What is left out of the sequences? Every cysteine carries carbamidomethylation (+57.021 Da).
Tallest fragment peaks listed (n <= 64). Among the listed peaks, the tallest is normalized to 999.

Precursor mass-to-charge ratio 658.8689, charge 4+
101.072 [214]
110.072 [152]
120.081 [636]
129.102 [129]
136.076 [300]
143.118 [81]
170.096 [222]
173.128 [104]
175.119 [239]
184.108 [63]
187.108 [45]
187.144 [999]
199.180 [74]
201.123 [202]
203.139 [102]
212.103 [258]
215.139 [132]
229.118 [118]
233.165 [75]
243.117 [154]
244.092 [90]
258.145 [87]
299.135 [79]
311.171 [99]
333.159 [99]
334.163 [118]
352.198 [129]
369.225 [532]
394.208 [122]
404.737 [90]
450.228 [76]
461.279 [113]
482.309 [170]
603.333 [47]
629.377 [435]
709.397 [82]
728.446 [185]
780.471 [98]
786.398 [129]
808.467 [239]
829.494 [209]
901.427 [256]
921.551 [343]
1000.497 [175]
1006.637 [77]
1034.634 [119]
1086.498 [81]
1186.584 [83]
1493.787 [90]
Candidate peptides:
1. VEVRPQVLIQDESPNVTVFIPPR (confidence 99%)
Chemical formula: C119H194N32O35; Calculated mass: 2631.4384 Da; Species: Equus caballus; Stretches of unproven order: V1-E2, V3-Q6, Q10-S13, P14-V16
Marked peaks: immonium Q (101.072), immonium F (120.081), y1 (175.119), internal-PN-CO (184.108), a2 (201.123), internal-PN (212.103), b2 (229.118), internal-QD (244.092), internal-SPN (299.135), internal-PNV (311.171), y3-NH3 (352.198), y3 (369.225), b7 2+ (404.737), b8 2+ (461.279), y4 (482.309), y5 (629.377), b6 (709.397), y6 (728.446), a7 (780.471), b7 (808.467), y7 (829.494), b8 (921.551), a9 (1006.637), b9 (1034.634), b13 (1493.787)

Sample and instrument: Sample organism: Equus caballus. Recorded for this sample: material: synovial fluid; extract: ProteoMiner depleted. Digestion was done with trypsin. The measurements were made on Q Exactive.